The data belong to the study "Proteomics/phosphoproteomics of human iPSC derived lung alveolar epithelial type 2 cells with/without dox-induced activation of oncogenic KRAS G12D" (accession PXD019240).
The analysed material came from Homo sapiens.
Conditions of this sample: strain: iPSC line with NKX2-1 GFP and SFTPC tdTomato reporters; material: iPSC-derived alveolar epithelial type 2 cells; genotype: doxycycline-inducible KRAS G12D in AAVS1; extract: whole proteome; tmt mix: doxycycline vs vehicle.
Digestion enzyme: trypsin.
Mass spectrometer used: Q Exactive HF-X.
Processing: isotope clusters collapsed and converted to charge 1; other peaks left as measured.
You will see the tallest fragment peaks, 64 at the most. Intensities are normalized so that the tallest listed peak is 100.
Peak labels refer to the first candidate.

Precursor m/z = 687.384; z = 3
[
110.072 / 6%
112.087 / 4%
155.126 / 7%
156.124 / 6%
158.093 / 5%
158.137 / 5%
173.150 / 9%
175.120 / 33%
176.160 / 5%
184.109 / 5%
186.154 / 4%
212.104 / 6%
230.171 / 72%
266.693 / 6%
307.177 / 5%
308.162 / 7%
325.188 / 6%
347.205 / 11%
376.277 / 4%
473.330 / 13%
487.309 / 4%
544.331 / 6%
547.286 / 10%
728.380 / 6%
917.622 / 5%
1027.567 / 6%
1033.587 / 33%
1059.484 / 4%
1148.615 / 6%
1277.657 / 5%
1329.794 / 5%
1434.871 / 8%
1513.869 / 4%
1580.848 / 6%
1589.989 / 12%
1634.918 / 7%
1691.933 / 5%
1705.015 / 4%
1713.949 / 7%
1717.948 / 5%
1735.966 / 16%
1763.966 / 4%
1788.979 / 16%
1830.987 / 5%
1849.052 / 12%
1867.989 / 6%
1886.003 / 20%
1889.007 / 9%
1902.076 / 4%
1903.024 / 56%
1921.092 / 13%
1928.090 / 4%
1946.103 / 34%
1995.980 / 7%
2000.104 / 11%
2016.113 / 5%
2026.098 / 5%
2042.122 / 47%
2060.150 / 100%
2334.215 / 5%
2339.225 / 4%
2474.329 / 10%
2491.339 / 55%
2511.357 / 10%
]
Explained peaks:
175.120  y1
347.205  y3
547.286  y5
1033.587  y7
1148.615  y8
1277.657  y9
1634.918  y10
1735.966  y11
1849.052  y12
1946.103  y13
212.104  b2
325.188  b3
1027.567  b7
1513.869  b9
1713.949  b11
158.093  y1-NH3
1717.948  y11-H2O
1928.090  y13-H2O
307.177  b3-H2O
308.162  b3-NH3
184.109  a2
2060.150  p
112.087  imm(R-NH3)
230.171  tag ion
Peptide: NPLTK[+229.1629]EDK[+229.1629]EAETAR
Match confidence: very strong
Runners-up: none in contention
Mods: a TMT 6/10/11-plex tag on K5 and a TMT 6/10/11-plex tag on K8
Chemical formula: C82[13C]8H152N22[15N]2O30
Share of listed intensity explained: 49%
Bond coverage: 10 of 13
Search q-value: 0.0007
From protein: Tubulin-specific chaperone E (TBCE, Q15813)
Order not shown by the fragments: K8-E9, A10-E11, T12-A13